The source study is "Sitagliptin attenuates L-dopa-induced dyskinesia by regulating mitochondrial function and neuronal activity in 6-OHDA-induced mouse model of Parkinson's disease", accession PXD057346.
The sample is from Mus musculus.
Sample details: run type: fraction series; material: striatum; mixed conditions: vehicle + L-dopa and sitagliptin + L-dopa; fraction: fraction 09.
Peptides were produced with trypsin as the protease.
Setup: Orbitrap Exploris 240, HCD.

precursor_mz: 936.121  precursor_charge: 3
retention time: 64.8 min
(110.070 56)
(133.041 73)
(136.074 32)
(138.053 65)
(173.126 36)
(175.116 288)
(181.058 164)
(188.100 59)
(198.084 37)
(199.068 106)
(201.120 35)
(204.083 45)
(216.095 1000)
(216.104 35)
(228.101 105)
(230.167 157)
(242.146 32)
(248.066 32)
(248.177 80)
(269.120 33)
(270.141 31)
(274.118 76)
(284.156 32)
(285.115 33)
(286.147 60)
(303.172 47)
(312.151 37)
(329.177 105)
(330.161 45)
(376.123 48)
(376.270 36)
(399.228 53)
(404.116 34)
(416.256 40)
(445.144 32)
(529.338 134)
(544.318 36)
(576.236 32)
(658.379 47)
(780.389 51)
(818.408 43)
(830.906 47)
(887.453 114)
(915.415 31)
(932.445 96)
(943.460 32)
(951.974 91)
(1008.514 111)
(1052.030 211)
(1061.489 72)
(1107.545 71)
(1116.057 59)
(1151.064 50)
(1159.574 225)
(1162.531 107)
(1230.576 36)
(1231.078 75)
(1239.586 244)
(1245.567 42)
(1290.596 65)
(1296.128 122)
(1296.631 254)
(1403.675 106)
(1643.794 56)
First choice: SQLC(cam)SQSLEITRLQTENC(cam)ELLQR
How sure: 0.99
Close rivals: none
Mods: carbamidomethylation on C4 and carbamidomethylation on C18
Formula: C114H196N36O42S2
Intensity explained: 83%
Cleavages seen: 21 of 22
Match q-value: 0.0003
Protein: General vesicular transport factor p115 (Uso1, Q9Z1Z0)
Protein positions: 799-821
Observed mass: 2805.341 Da
Stretches of unproven order: S1-Q2
Identified fragments:
| m/z | ion |
|---|---|
| 216.095 | b(2) |
| 175.116 | y(1) |
| 1296.631 | y(21) 2+ iso1 |
| 1239.586 | y(20) 2+ |
| 1159.574 | y(19) 2+ |
| 1052.030 | y(17) 2+ |
| 529.338 | y(4) |
| 1296.128 | y(21) 2+ |
| 887.453 | y(14) 2+ |
| 1008.514 | y(16) 2+ |
| 1162.531 | y(9) |
| 1403.675 | b(12) |
| 199.068 | b(2)-NH3 |
| 329.177 | b(3) |
| 932.445 | y(7) |
| 951.974 | y(15) 2+ |
| 274.118 | int(LC(cam)) |
| 1231.078 | y(20)-NH3 2+ |
| 133.041 | imm(C(cam)) |
| 1061.489 | y(8) |
| 1107.545 | y(18)-NH3 2+ |
| 1290.596 | y(10) |
| 286.147 | y(2)-NH3 |
| 1116.057 | y(18) 2+ |
| 188.100 | a(2) |
| 1643.794 | y(13)-NH3 |
| 399.228 | y(3)-NH3 |
| 780.389 | y(12) 2+ |
| 1151.064 | y(19)-NH3 2+ |
| 376.123 | int(C(cam)SQ) |
| 658.379 | y(5) |
| 303.172 | y(2) |
| 830.906 | y(13) 2+ |
| 330.161 | int(SLE) |
| 818.408 | y(6) |
| 416.256 | y(3) |
| 312.151 | b(3)-NH3 |
| 198.084 | b(2)-H2O |
| 173.126 | int(SL-CO) |
| 1230.576 | y(20)-H2O 2+ |
| 201.120 | int(SL) |
| 404.116 | int(ENC(cam)) |
| 248.066 | int(C(cam)S) |
| 943.460 | y(15)-NH3 2+ |
| 576.236 | b(5) |
| 242.146 | int(QL) |
| 915.415 | y(7)-NH3 |